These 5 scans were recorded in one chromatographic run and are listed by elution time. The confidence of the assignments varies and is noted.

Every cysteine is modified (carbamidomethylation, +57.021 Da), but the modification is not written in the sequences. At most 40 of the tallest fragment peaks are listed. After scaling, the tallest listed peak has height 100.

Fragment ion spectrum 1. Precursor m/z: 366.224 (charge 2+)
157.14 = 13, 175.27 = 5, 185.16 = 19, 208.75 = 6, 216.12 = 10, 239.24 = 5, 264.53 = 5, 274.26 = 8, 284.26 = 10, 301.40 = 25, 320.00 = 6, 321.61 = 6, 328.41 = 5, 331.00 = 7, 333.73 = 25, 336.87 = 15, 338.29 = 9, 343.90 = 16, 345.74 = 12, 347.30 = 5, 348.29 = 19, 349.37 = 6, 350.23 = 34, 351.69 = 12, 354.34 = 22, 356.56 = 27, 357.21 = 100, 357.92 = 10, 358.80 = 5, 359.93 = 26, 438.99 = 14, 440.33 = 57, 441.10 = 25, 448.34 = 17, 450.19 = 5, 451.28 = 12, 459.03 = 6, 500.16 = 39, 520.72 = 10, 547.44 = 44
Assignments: none
Sequence: no confident match

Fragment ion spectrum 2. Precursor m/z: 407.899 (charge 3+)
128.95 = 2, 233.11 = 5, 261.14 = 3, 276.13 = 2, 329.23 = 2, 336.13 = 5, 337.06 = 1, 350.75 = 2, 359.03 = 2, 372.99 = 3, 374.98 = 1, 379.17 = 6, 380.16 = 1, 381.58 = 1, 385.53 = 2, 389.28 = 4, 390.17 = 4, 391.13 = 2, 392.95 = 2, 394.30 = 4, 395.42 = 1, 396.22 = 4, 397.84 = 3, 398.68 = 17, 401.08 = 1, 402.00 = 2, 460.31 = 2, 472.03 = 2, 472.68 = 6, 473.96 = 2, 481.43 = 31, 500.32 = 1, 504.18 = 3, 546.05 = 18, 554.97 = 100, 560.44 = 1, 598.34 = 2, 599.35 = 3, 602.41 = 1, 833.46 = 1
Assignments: 460.31 y4, 481.43 y9++, 554.97 y10++ +F, 261.14 b2 +IF, 546.05 y10-H2O++, 233.11 a2
Sequence: IFKSQGTALEK (99%)
Share of listed intensity explained: 62%
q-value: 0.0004
Protein match: Malate dehydrogenase, cytoplasmic (Mdh1, P14152)
Stretches of unproven order: K3-T7, A8-K11

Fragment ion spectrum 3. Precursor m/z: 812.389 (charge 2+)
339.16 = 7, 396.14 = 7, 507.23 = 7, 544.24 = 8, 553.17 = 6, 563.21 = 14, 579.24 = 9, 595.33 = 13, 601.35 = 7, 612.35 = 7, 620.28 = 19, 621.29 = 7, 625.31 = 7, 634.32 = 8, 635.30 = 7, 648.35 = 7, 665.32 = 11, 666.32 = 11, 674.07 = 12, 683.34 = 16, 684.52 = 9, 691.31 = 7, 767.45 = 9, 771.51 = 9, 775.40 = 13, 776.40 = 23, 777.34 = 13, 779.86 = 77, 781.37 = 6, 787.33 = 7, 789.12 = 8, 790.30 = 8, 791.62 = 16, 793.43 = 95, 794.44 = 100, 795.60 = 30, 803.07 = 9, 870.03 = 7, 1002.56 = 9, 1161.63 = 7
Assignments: none
Sequence: none found

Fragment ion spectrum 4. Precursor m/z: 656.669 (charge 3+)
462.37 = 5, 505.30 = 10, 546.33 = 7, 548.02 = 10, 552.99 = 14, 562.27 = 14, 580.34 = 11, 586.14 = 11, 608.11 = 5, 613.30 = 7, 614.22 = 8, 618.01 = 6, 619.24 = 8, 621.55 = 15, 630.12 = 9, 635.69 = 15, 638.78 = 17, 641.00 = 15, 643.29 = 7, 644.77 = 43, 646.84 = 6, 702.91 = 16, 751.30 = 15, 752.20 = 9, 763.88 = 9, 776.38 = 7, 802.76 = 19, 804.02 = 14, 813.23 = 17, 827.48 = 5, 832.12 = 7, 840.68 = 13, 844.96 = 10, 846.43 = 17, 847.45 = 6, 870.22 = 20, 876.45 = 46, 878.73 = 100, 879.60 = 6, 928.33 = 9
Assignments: 546.33 y4, 846.43 y6 +WN, 813.23 y13++, 878.73 y14++ +M, 586.14 y14+++, 928.33 y15++ +V, 619.24 y15+++, 505.30 b9++, 562.27 b10++ +L, 840.68 b14++, 643.29 y5-NH3, 552.99 b10-H2O++, 702.91 b12-H2O++, 847.45 y6 iso1
Sequence: LVMVRHGESLWNQENR (99%)
Share of listed intensity explained: 42%
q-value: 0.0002
Protein match: Phosphoglycerate mutase 2 (Pgam2, O70250)
Stretches of unproven order: V4-S9, W11-N12, Q13-E14, N15-R16

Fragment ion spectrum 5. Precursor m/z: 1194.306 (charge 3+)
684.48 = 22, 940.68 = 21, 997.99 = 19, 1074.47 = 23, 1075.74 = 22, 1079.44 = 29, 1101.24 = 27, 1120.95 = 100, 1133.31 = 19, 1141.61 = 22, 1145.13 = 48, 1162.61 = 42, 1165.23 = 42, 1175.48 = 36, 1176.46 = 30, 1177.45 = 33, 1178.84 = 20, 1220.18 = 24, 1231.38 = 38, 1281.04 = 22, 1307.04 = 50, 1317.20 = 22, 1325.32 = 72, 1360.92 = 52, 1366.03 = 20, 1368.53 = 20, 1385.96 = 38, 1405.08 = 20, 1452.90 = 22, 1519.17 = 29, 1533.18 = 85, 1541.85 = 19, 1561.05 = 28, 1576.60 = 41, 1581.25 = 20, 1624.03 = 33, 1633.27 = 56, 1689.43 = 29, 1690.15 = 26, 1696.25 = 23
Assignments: 1561.05 y16, 1165.23 y23++, 1231.38 b25++, 1325.32 b27++ +GM, 1360.92 b28++ +A, 1533.18 b31++ +CAI, 1576.60 b32++ +S, 1633.27 b33++ +I, 1689.43 b34++ +L, 684.48 y7-NH3, 1624.03 b33-H2O++
Sequence: LIASVADDEAAVPNNKITVVGVGQVGMACAISILGK (90%)
Share of listed intensity explained: 37%
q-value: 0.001
Protein match: L-lactate dehydrogenase B chain (Ldhb, P16125)
Stretches of unproven order: L1-P13, N14-V20, G21-V25, G26-M27, C29-I31, G35-K36

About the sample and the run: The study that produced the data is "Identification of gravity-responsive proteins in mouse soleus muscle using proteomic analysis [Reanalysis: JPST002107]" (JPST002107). Species of origin: Mus musculus. The digesting enzyme was trypsin. Mass spectrometer: LTQ Orbitrap Elite. Fragmentation method: CID. Expect fragment mass errors of up to 0.5 m/z.